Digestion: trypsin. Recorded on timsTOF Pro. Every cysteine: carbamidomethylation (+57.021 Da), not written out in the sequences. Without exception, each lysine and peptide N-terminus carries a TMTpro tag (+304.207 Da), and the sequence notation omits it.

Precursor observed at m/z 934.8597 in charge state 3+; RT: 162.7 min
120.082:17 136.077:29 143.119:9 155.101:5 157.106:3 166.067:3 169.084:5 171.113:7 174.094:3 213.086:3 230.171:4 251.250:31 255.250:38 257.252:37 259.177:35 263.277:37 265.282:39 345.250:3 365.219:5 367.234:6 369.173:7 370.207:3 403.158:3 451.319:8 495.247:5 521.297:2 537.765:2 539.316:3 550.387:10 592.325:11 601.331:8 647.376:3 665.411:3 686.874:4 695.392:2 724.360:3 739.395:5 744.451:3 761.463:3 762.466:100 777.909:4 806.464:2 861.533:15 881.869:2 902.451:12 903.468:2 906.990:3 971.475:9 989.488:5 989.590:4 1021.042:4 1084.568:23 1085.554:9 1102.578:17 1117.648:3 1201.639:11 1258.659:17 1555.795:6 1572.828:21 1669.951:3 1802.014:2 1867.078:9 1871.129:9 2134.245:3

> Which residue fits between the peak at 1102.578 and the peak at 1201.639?
They sit 99.061 apart, and that matches valine (V) (residue mass 99.068).

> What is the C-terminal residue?
The residue is lysine (K).

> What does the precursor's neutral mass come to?
By the relation M = (m/z − 1.00728) × 3, M is 2801.557 Da.

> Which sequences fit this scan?
1) ESAFYSIVGLNSLGAQVPDVK 0.99

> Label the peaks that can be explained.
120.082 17 Imm-F
136.077 29 Imm-Y
143.119 9 int GL-28
155.101 5 ?
157.106 3 ?
166.067 3 ?
169.084 5 ?
171.113 7 int GL
174.094 3 ?
213.086 3 int PD
230.171 4 ?
251.250 31 ?
255.250 38 ?
257.252 37 ?
259.177 35 ?
263.277 37 ?
265.282 39 ?
345.250 3 ?
365.219 5 ?
367.234 6 ?
369.173 7 ?
370.207 3 int LGAQ
403.158 3 ?
451.319 8 y1
495.247 5 ?
521.297 2 ?
537.765 2 ?
539.316 3 ?
550.387 10 y2
592.325 11 b3
601.331 8 ?
647.376 3 ?
665.411 3 y3
686.874 4 ?
695.392 2 ?
724.360 3 ?
739.395 5 b4
744.451 3 y4-18
761.463 3 ?
762.466 100 y4
777.909 4 ?
806.464 2 ?
861.533 15 y5
881.869 2 ?
902.451 12 b5
903.468 2 ?
906.990 3 ?
971.475 9 b6-18
989.488 5 b6
989.590 4 y6
1021.042 4 ?
1084.568 23 b7-18
1085.554 9 ?
1102.578 17 b7
1117.648 3 y8
1201.639 11 b8
1258.659 17 b9
1555.795 6 b12-17
1572.828 21 b12
1669.951 3 ?
1802.014 2 ?
1867.078 9 ?
1871.129 9 ?
2134.245 3 ?